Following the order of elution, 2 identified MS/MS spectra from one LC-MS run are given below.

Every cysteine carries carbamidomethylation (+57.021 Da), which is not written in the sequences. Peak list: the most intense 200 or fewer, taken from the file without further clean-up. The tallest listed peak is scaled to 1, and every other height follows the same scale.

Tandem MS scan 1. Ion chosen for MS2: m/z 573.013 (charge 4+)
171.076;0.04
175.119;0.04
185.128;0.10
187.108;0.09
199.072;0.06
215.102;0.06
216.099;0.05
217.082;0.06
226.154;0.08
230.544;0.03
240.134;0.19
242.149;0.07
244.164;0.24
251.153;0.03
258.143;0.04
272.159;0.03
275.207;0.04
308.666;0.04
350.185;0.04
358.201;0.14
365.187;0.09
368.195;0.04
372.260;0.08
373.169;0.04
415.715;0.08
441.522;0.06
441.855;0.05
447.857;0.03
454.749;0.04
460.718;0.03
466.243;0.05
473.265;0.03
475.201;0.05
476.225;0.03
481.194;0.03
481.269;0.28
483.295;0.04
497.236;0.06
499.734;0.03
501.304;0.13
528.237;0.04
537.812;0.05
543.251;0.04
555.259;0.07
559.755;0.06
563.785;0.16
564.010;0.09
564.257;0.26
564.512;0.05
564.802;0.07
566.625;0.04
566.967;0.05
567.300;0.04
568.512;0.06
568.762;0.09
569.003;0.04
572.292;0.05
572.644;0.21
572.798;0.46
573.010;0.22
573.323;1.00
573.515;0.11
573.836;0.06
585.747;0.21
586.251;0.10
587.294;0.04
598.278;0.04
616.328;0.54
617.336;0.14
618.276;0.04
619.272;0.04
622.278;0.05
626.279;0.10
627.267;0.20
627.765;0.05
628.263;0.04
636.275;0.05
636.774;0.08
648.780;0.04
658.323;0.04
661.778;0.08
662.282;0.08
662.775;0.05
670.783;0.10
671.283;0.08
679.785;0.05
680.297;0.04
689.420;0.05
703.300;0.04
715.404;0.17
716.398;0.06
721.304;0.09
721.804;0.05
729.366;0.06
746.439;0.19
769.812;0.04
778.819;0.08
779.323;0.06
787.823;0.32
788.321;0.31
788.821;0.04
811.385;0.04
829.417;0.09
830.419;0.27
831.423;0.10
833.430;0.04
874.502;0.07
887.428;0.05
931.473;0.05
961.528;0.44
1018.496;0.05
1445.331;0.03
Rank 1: [Gln->pyro-Glu]-QKQEEGKEDDTSTDVDEKPK, 99%
Elemental formula: C93H149N25O42 | Monoisotopic mass: 2288.0292 Da | Protein: Monocarboxylate transporter 1 (Slc16a1, G3IDS7) | Protein positions: 451-470 | Taxon: Cricetulus griseus
Identified fragments:
y2: 244.16
y3: 372.26
y4: 501.30
y4^2+: 251.15
y5: 616.33
y5^2+: 308.67
y6: 715.40
y6^2+: 358.20
y7: 830.42
y7^2+: 415.72
y8: 931.47
y8^2+: 466.24
y9: 1018.50
y15^3+: 555.26
y16^3+: 598.28
b2: 240.13
b3: 368.20
b4: 497.24
b5: 626.28
b7: 811.39
b9^2+: 528.24
b10^2+: 585.75
b11^2+: 636.28
b12^2+: 679.79
b14^2+: 787.82
y2-H2O: 226.15
y4-H2O: 483.30
y4-H2O^2+: 242.15
b3-H2O: 350.19
b11-H2O^2+: 627.27
b12-H2O^2+: 670.78
b13-H2O^2+: 721.30
b14-H2O^2+: 778.82
precursor-H2O^4+: 568.51
precursor-NH3^4+: 568.76
precursor^4+: 573.01
internal DV-CO: 187.11
internal DT-H2O: 199.07
internal DV: 215.10
internal DT: 217.08
internal KE: 258.14
internal KED: 373.17
b10^2+ isotope: 586.25
y5 isotope: 617.34
b11-H2O^2+ isotope: 627.77
b11-H2O^2+ 2nd isotope: 628.26
b12-H2O^2+ isotope: 671.28
b13-H2O^2+ isotope: 721.80
b14-H2O^2+ isotope: 779.32
b14^2+ isotope: 788.32
b14^2+ 2nd isotope: 788.82
y7 isotope: 831.42

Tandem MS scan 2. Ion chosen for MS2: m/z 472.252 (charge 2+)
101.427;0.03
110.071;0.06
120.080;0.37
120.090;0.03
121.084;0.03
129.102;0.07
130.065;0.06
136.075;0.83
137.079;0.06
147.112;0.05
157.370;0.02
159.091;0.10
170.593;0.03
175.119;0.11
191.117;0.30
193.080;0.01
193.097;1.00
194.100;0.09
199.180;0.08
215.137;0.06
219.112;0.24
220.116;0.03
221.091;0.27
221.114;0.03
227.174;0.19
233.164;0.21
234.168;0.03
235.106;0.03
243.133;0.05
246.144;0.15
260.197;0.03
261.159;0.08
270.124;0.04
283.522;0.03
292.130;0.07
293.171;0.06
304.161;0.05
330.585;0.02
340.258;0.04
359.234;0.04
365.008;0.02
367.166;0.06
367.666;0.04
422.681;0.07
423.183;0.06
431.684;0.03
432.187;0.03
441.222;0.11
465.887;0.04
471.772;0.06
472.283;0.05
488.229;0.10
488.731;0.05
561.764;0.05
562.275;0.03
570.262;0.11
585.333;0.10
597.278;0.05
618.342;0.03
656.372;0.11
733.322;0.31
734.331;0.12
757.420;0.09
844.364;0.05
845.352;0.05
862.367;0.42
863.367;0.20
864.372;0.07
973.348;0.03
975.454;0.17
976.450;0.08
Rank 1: WTAPEALR, 85%
Elemental formula: C43H66N12O12 | Monoisotopic mass: 942.4923 Da
Identified fragments:
y1: 175.12
y5: 585.33
y5^2+: 293.17
y6: 656.37
y7: 757.42
b2-H2O: 270.12
W immonium: 159.09

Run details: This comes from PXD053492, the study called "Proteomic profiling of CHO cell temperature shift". Origin (species): Cricetulus griseus. The sample: strain: CHO-K1 (monoclonal antibody producing); material: cells; medium: SFM-II; treatment: temperature shift to 31 °C. The digestion used trypsin. Instrument used: Orbitrap Eclipse. Fragmentation used: HCD.